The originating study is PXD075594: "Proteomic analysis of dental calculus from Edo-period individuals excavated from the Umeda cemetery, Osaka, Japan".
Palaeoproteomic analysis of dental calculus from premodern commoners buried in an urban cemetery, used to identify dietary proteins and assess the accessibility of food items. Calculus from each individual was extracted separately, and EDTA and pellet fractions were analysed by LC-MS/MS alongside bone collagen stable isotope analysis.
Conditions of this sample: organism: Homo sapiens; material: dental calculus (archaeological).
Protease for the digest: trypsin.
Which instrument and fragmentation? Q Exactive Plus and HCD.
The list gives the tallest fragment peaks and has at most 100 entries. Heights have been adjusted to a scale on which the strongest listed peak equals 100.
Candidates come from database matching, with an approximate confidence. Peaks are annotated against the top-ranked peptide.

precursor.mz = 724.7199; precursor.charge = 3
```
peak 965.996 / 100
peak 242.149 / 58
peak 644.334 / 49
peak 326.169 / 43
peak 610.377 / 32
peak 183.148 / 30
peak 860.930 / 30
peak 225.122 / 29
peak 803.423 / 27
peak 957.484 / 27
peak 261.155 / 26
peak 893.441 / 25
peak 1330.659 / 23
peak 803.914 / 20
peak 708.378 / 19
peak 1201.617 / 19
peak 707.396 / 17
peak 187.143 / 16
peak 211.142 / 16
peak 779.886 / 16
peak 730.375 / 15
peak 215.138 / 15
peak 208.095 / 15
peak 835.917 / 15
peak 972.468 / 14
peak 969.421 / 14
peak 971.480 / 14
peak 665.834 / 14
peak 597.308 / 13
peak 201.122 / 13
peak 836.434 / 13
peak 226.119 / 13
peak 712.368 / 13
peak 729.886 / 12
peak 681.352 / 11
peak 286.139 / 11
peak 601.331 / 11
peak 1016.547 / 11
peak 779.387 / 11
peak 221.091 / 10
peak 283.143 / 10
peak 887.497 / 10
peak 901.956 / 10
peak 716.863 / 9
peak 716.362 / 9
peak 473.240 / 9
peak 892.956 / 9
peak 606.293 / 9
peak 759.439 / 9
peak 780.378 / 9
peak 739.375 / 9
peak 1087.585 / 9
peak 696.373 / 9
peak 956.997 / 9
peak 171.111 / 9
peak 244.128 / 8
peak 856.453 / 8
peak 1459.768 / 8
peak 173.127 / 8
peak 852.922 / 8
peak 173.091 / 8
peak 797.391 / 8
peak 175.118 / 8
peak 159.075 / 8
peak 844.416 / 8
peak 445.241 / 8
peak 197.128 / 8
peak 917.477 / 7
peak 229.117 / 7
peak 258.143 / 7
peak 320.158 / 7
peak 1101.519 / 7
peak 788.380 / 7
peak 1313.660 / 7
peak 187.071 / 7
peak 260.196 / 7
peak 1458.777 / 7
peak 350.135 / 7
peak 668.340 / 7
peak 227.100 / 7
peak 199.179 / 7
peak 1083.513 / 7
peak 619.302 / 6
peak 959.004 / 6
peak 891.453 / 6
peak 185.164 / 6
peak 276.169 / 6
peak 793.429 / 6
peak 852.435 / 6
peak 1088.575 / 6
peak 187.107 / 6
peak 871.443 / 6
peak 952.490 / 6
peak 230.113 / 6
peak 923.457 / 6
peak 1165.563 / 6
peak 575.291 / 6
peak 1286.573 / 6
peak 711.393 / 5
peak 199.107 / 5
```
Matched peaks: y2 = 261.16, y7 = 759.44, y8 = 887.50, y9 = 1016.55, y10 = 1087.59, y11 = 1201.62, y12 = 1330.66, y12²⁺ = 665.83, y13 = 1458.78, y13²⁺ = 729.89, y14²⁺ = 803.42, y15²⁺ = 860.93, y16²⁺ = 917.48, y17²⁺ = 966.00, y17³⁺ = 644.33, b2 = 242.15, y2-NH3 = 244.13, y12-NH3 = 1313.66, y15-NH3²⁺ = 852.44, y17-H2O²⁺ = 957.00, y17-NH3²⁺ = 957.48, b2-NH3 = 225.12, b6-H2O = 696.37, b16-NH3²⁺ = 891.45, int(PLD) = 326.17, int(PLDF) = 473.24, int(PLDFK) = 601.33, int(PLDFKE) = 730.38, y13+i = 1459.77
Candidate: LQPLDFKENAEQSRAAINK, almost certain, 99%
PTMs: none; Intensity explained: 45%; Bond coverage: 12 of 18; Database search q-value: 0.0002; Observed mass: 2171.138 Da; Residues the ladder does not order: L1-Q2, S13-I17, N18-K19